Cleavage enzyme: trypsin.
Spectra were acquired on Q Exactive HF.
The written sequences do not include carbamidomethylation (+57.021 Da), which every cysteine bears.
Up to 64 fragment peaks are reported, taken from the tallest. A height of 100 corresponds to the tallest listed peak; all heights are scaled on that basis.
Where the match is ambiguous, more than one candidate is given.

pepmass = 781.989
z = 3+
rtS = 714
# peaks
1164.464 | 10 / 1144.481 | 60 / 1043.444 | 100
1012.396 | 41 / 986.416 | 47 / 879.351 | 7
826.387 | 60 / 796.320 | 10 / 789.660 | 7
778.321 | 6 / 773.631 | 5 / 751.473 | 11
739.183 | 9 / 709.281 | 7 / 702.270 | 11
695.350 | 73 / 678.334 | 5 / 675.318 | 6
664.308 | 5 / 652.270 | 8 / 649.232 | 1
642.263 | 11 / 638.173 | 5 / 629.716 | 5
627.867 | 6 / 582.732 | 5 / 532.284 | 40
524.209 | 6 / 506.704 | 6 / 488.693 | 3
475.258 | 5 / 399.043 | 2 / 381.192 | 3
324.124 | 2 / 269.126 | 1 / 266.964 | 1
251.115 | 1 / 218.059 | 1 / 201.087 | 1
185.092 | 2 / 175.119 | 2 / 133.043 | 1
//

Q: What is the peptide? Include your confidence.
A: AEAHDQGSTDSTTGCMYGTAQR (high, 99%)

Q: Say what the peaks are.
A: 133.043 imm C(cam), 175.119 y1+, 201.087 b2+, 218.059 internal GC, 475.258 y4+, 506.704 b10++, 524.209 b5+, 532.284 y5+, 642.263 b13-H2O++, 652.270 b6+, 695.350 y6+, 709.281 b7+, 778.321 b8-H2O+, 796.320 b8+, 826.387 y7+, 879.351 b9-H2O+, 986.416 y8+, 1012.396 b10+, 1043.444 y9+, 1144.481 y10+